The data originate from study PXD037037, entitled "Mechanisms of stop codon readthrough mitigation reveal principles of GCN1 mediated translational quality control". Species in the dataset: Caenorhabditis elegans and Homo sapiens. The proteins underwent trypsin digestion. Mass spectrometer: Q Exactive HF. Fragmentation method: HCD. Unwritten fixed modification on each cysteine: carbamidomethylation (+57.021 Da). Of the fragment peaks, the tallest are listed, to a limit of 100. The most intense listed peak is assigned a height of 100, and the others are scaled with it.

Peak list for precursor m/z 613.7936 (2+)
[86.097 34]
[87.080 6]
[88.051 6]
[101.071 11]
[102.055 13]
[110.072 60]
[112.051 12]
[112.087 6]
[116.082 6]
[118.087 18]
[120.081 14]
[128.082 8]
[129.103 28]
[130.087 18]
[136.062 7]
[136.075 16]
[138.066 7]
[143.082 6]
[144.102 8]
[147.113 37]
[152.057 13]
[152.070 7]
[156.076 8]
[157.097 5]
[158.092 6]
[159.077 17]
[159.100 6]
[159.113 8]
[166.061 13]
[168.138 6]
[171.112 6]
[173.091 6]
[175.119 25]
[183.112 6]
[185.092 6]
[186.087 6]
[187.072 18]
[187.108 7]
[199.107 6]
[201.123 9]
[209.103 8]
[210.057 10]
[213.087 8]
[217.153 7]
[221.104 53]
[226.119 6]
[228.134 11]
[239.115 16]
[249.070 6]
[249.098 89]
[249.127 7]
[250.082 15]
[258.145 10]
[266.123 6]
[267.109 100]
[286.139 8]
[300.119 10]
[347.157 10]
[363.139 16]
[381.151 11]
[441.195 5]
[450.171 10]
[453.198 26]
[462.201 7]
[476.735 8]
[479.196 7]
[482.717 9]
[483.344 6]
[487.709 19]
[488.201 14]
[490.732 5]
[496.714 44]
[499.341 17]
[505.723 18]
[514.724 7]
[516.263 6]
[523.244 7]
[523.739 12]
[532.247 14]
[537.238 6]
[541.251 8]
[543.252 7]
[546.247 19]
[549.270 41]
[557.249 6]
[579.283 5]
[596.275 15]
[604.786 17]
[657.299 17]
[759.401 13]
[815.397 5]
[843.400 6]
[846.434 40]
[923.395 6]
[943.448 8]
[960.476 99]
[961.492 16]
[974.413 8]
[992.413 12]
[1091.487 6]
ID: EHNSSRPDSVV
Reliability: 99%
PTMs: none
Molecular formula: C49H79N17O20
Calculated mass: 1225.5687 Da
Precursor mass error: +3.2 ppm
Share of listed intensity explained: 50%
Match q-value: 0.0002
Measured neutral mass: 1225.573 Da
Identified fragments: a1 at 102.055, immonium H at 110.072, immonium R-NH3 at 112.087, y1 at 118.087, SV-CO internal at 159.113, PD-CO internal at 185.092, SV internal at 187.108, PD internal at 213.087, y2 at 217.153, a2 at 239.115, b2-H2O at 249.098, b2 at 267.109, PDS internal at 300.119, b6-H2O++ at 347.157, b3-H2O at 363.139, b3 at 381.151, b4-H2O at 450.171, b8-H2O++ at 453.198, b8++ at 462.201, b9-H2O++ at 496.714, b9++ at 505.723, y5 at 516.263, b10-H2O++ at 546.247, y10++ at 549.270, precursor-H2O++ at 604.786, y7 at 759.401, y8 at 846.434, b8 at 923.395, y9-NH3 at 943.448, y9 at 960.476, b9-H2O at 992.413, b10-H2O at 1091.487